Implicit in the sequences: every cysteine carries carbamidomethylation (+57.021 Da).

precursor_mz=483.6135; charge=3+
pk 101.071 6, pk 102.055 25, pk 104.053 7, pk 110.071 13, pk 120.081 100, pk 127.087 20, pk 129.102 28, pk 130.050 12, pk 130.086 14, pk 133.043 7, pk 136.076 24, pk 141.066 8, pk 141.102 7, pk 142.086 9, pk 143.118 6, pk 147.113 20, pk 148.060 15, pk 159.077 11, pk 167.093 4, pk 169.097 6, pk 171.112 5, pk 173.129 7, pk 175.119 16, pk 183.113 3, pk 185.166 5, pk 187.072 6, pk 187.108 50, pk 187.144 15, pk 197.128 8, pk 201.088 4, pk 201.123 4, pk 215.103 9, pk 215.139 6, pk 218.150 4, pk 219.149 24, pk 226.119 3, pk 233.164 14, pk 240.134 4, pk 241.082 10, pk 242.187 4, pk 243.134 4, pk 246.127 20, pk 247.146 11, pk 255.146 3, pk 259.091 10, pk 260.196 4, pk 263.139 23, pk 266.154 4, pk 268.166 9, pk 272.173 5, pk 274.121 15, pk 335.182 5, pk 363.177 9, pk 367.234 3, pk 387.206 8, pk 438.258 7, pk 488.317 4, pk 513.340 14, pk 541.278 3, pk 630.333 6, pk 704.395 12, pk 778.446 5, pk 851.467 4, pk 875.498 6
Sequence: DVFVIPAGHPVAVK (70%)
Observed mass: 1447.819 Da
Matched peaks:
imm(F)	120.081
a2	187.108
y1-H2O	129.102
y1	147.113
y1-NH3	130.086
y5	513.340
imm(H)	110.071
PAGH internal	363.177
b2	215.103
PVA internal	268.166
y9²⁺	438.258
y9	875.498
y8	778.446
PAG internal	226.119
PVAV internal	367.234

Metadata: The protease used was trypsin. Fragmented by HCD.